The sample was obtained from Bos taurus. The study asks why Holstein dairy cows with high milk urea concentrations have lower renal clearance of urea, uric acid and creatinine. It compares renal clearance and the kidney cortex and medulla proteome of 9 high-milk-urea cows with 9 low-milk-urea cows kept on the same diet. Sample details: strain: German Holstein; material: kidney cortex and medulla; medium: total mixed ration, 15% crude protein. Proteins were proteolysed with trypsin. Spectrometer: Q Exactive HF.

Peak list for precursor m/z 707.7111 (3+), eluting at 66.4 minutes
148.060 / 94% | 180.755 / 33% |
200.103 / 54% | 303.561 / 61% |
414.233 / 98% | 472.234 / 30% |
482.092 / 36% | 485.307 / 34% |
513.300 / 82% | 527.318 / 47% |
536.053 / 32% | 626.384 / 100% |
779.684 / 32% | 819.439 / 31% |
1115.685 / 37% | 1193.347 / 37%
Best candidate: VTGAALIPPPGGTALTSQAQAAE (tentative, 60%)
Ion assignments: y1 = 148.060, b6 = 513.300, b7 = 626.384, a6 = 485.307, GAA internal = 200.103